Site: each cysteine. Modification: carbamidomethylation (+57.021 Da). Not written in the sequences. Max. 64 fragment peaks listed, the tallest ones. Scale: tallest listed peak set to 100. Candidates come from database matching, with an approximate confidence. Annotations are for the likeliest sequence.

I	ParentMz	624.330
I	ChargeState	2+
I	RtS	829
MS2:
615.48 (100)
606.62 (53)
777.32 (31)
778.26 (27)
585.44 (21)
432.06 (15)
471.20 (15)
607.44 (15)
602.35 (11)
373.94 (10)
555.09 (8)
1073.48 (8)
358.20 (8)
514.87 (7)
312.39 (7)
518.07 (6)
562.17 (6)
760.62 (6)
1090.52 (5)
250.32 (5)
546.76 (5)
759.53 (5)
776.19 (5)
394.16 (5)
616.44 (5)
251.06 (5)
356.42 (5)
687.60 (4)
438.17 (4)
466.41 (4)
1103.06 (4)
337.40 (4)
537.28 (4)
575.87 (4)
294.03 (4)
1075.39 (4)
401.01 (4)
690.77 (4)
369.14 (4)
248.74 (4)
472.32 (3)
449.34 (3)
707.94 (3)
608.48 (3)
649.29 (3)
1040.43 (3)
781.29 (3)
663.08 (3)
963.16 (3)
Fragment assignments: 432.06 y3-NH3+; 449.34 y3+; 471.20 b4+; 472.32 b4+ 13C; 562.17 y4+; 585.44 b5+; 615.48 precursor-H2O++; 777.32 y6+; 781.29 b7-H2O+; 1073.48 b9+
Proposed peptides: {"QRADNTLHHR": 0.99}
Chemical formula: C50H82N22O16; Backbone bonds with an ion: 5 of 9; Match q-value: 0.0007; Residues the ladder does not order: Q1-D4

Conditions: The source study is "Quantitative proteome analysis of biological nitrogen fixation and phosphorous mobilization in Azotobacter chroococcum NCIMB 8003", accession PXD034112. Experimental condition: organism: Azotobacter chroococcum; strain: NCIMB 8003; material: cells. Proteins were digested with trypsin. Setup: Orbitrap Fusion, CID. The fragment scans are low resolution (about ±0.5 m/z).